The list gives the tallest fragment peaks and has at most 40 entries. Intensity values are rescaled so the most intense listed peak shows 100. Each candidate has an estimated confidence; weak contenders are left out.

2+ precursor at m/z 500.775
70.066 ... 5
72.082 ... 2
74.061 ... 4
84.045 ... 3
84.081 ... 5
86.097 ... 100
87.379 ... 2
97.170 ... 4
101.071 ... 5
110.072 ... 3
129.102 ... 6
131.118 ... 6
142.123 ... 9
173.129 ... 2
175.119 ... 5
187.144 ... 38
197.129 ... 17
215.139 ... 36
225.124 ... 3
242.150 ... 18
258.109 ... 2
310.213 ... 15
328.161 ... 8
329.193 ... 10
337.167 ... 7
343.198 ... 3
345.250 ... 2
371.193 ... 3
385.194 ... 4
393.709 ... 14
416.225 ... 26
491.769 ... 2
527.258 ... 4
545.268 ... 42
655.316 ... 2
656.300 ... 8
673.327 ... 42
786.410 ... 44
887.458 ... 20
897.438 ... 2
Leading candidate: ITLQESPGR - 99%
Elemental formula: C42H73N13O15; Theoretical neutral mass: 999.5349 Da; Share of listed intensity explained: 91%; From protein: DNA replication licensing factor Mcm2 (Mcm2, P49735); Location: 361-369; Protein's organism: Drosophila melanogaster; Measured neutral mass: 999.535 Da
What each peak is: 175.119: y1; 329.193: y3; 416.225: y4; 545.268: y5; 673.327: y6; 337.167: y6^2; 786.410: y7; 393.709: y7^2; 887.458: y8; 215.139: b2; 527.258: y5-18; 655.316: y6-18; 656.300: y6-17; 328.161: y6-18^2; 385.194: y7-17^2; 197.129: b2-18; 310.213: b3-18; 187.144: a2; 491.769: parent-18^2; 242.150: int. LQ; 258.109: int. QE; 343.198: int. TLQ; 371.193: int. LQE; 70.066: imm P; 74.061: imm T; 84.045: imm E-18; 86.097: imm L/I; 101.071: imm Q

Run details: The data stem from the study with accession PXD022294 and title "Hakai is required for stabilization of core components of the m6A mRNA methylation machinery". The origin of the sample is Drosophila melanogaster. The sample: strain: S2R+; material: cells; genotype: control knockdown (lacZ dsRNA). The peptides result from digestion with trypsin. The instrument in this experiment was Q Exactive Plus; ions were fragmented by HCD.